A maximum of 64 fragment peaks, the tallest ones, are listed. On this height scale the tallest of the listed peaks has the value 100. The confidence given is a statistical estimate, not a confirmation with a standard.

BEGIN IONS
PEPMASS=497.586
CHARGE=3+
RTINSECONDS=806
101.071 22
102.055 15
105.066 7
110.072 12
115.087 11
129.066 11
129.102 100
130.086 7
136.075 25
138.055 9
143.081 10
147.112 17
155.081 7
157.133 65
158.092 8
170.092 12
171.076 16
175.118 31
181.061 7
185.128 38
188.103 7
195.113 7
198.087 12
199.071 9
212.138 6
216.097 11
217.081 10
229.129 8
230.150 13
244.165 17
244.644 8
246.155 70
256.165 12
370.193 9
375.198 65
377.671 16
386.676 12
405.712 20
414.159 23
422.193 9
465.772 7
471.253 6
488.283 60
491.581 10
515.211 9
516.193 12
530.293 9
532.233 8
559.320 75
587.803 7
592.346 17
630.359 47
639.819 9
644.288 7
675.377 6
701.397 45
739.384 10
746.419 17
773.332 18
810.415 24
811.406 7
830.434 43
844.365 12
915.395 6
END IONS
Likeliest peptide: QSTDTKEAAAIEAR [confident, 99%]
Elemental formula: C60H103N19O25
Bond coverage: 11 of 13
Source protein: RIB43A-like with coiled-coils protein 1 (RIBC1, Q8N443)
Residues: 6-19
Protein's organism: Homo sapiens
Peak assignments: 101.071 (a1); 102.055 (imm E); 115.087 (internal-AA-CO); 143.081 (internal-AA); 158.092 (y1-NH3); 175.118 (y1); 188.103 (y3++); 198.087 (b2-H2O); 199.071 (b2-NH3); 212.138 (internal-TK-H2O); 216.097 (b2); 217.081 (internal-TD); 229.129 (y2-NH3); 230.150 (internal-TK); 244.644 (y4++); 246.155 (y2); 375.198 (y3); 386.676 (b7-H2O++); 414.159 (b4-H2O); 422.193 (b8-H2O++); 471.253 (y4-NH3); 488.283 (y4); 491.581 (p-H2O+++); 515.211 (b5-H2O); 516.193 (b5-NH3); 530.293 (y10++); 559.320 (y5); 587.803 (y11++); 630.359 (y6); 644.288 (b6-NH3); 701.397 (y7); 773.332 (b7-NH3); 830.434 (y8); 844.365 (b8-NH3); 915.395 (b9-NH3)
Likely also present: ALAM[Oxidation]GYKPK [z=2] - 147.112 (y1); 185.128 (b2); 244.165 (y2); 256.165 (b3); 592.346 (y5); 739.384 (y6); 810.415 (y7)

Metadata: Source species: Homo sapiens. Sample conditions: material: ejaculated spermatozoa. Digested with trypsin. Precursors were fragmented using HCD.